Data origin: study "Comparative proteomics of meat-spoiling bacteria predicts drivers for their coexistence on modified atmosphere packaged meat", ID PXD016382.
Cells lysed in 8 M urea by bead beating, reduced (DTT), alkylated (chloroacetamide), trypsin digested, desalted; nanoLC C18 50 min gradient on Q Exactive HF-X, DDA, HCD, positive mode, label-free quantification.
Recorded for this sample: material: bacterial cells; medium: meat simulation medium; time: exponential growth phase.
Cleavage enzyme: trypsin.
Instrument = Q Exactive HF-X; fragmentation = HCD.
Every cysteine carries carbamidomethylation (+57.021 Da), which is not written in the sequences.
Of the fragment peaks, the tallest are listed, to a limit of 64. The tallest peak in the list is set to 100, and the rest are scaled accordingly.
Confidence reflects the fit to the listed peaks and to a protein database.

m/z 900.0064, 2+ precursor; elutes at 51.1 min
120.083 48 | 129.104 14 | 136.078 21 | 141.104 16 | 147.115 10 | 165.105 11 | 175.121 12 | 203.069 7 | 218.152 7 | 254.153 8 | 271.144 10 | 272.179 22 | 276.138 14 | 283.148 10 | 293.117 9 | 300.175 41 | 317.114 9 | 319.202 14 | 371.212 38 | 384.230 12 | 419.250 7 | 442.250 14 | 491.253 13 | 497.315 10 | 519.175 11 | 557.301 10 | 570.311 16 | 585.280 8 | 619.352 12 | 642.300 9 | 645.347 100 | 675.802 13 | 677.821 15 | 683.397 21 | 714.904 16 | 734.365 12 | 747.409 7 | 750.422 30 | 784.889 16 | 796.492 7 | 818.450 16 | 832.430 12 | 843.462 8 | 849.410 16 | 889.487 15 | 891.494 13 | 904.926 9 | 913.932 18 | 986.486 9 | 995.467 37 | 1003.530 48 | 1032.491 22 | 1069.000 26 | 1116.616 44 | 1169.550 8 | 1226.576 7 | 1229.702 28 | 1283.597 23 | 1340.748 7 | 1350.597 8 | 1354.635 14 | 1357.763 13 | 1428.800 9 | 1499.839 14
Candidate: LWAAQLINAAQKGDTAK (almost certain, 99%)
Mods: none
Molecular formula: C80H131N23O24
Calculated mass: 1797.9737 Da
Mass error: +13.6 ppm
Bond coverage: 15 of 16
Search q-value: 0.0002
Protein: Extracellular electron transfer flavoprotein PplA (pplA, A0AAW9K6Z1)
Protein positions: 284-300
Species: Carnobacterium maltaromaticum
Order not shown by the fragments: G13-D14
Fragment ions: 129.104 = y1-H2O, 147.115 = y1, 218.152 = y2, 271.144 = int(AAQ), 272.179 = a2, 300.175 = b2, 319.202 = y3, 371.212 = b3, 384.230 = int(AAQL), 442.250 = b4, 491.253 = y5, 570.311 = b5, 619.352 = y6, 683.397 = b6, 714.904 = y14++, 747.409 = y7, 750.422 = y15++, 818.450 = y8, 843.462 = y16++, 889.487 = y9, 891.494 = precursor-NH3++, 1003.530 = y10, 1116.616 = y11, 1229.702 = y12, 1357.763 = y13, 1428.800 = y14, 1499.839 = y15